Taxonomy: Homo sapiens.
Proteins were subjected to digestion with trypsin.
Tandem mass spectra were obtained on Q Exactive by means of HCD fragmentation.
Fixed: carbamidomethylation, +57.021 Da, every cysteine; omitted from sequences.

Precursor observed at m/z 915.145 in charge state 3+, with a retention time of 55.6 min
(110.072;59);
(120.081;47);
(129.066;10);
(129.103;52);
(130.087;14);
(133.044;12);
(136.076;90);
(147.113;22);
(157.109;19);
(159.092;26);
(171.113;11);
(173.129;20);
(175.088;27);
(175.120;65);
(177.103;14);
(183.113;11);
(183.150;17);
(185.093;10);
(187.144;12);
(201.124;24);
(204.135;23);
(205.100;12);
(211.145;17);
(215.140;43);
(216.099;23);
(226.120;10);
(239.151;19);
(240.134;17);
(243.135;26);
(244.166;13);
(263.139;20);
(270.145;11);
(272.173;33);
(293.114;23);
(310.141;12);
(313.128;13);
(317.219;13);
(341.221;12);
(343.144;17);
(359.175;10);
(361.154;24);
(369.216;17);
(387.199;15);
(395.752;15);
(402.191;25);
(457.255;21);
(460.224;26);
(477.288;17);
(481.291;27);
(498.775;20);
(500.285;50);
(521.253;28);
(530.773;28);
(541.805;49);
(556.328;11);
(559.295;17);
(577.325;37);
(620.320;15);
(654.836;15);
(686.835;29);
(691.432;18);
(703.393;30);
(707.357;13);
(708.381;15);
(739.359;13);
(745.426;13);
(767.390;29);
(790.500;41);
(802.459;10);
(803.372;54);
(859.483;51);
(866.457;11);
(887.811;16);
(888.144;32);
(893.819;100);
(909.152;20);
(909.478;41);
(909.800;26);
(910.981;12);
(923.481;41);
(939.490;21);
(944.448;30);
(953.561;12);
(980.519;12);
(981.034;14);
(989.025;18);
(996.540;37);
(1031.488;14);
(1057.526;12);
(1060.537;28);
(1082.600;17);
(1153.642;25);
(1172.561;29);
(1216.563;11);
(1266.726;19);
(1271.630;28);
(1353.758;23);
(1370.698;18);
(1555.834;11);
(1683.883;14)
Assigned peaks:
175.120,y1 +R
521.253,y5
620.320,y6 +V
767.390,y7 +F
866.457,y8 +V
923.481,y9 +G
1060.537,y10 +H
530.773,y10^2+
739.359,y13^2+ +SW(ox)Q
481.291,b5
691.432,b7 +PL
790.500,b8 +V
395.752,b8^2+
953.561,b9 +Y
477.288,b9^2+
1082.600,b10 +E
541.805,b10^2+
1153.642,b11 +A
577.325,b11^2+
1266.726,b12 +L
1353.758,b13 +S
1555.834,b14 +W(ox)
1683.883,b15 +Q
910.981,b16^2+ +H
939.490,b17^2+ +G
989.025,b18^2+ +V
157.109,y1-H2O
457.255,y5-CH4SO
703.393,y7-CH4SO
802.459,y8-CH4SO
859.483,y9-CH4SO
996.540,y10-CH4SO
498.775,y10-CH4SO^2+
707.357,y13-CH4SO^2+
980.519,b18-NH3^2+
893.819,parent-CH4SO^3+
909.478,parent-NH3^3+
226.120,internal-PAG
110.072,immonium H
120.081,immonium F
136.076,immonium Y
159.092,immonium W
Top hit: RPAGVPLVYEALSW(ox)QHGVFVGAAM(ox)R
Confidence: 0.90
Other candidates: -
Theoretical neutral mass: 2742.4064 Da; Matched intensity: 51%; Protein's organism: Homo sapiens; Stretches of unproven order: R1-V5, P6-L7, G21-M24